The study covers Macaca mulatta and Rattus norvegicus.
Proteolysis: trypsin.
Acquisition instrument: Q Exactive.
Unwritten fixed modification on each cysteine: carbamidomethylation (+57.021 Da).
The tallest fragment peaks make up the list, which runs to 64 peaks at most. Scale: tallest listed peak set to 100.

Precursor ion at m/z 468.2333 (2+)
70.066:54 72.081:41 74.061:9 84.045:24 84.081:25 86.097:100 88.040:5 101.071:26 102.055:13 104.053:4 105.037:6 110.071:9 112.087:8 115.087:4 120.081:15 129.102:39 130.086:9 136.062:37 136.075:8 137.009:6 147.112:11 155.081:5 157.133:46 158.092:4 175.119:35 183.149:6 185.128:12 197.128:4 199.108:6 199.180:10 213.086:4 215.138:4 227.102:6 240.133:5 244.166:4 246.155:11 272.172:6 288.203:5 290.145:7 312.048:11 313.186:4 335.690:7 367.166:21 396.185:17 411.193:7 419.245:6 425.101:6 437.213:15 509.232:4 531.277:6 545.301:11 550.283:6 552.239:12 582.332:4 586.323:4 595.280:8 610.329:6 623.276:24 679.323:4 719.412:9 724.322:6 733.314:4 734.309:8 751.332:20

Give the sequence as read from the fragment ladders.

At charge 2+, a precursor m/z of 468.2333 gives a neutral mass of 934.452 Da.

y series, C-terminal end first, starting from the mass of water plus a proton (19.018):
y1 175.119: +156.101 = R
y2 290.145: +115.026 = D
y3 437.213: +147.068 = F
y4 552.239: +115.026 = D
y5 623.276: +71.037 = A
y6 751.332: +128.056 = Q
From: last y ion; to: whole peptide (MH+); difference: 184.13 = a gap that may be A + L/I (this step gives no order)

b ladder from the N-terminus, baseline proton = 1.007:
b2 185.128: +184.121 = a gap that may be A + L/I (this step gives no order)
b3 313.186: +128.058 = Q

Reading, N- to C-terminus: <184.121>QADFDR (unresolved stretches are given as masses).

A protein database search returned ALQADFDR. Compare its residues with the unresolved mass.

AL weighs 184.121, for the gap of 184.121.
Calculated mass 934.451 Da; observed 934.452 Da.

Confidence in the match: 99%
Fragment ions: {"Imm-Q-NH3": 84.045, "Imm-L/I": 86.097, "Imm-D": 88.040, "Imm-Q": 101.071, "Imm-R-NH3": 112.087, "Imm-F": 120.081, "a2": 157.133, "y1-NH3": 158.092, "y1": 175.119, "b2": 185.128, "y2": 290.145, "b3": 313.186, "y6-H2O++": 367.166, "y3": 437.213, "y4": 552.239, "y5": 623.276, "y6-NH3": 734.309, "y6": 751.332}